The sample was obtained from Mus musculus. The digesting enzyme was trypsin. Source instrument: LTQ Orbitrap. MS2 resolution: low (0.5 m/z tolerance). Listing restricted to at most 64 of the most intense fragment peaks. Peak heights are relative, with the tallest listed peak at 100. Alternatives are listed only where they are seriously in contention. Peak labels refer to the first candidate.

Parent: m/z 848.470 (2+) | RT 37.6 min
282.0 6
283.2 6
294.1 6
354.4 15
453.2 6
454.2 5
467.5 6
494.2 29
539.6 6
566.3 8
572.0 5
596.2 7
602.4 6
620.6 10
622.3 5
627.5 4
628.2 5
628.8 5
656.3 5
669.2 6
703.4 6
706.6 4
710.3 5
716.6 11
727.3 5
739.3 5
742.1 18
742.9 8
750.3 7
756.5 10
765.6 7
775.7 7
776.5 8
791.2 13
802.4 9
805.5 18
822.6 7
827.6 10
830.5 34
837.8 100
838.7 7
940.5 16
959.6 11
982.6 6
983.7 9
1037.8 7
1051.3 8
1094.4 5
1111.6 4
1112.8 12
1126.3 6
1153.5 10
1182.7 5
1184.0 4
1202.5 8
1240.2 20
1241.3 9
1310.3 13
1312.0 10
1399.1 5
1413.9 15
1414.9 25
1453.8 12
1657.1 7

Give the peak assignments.
494.2 -> y4; 756.5 -> y6 +QK[Label:13C(6)]; 983.7 -> y8 +NI; 1112.8 -> y9 +E; 1312.0 -> y12 +AGA; 827.6 -> b9; 940.5 -> b10 +I; 1414.9 -> b14; 566.3 -> b7-H2O

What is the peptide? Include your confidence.
1. IVTAAGAENIQK[Label:13C(6)]PDEK[Label:13C(6)] | 0.99

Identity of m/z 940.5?
The signal at m/z 940.5 corresponds to b10, namely the first 10 residues (IVTAAGAENI), charge 1+.

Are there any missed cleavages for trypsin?
No missed sites.

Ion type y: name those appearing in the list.
y4, y6, y8, y9 and y12.

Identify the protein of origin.
Sister chromatid cohesion protein PDS5 homolog A (Pds5a, Q6A026), residues 1239 to 1254.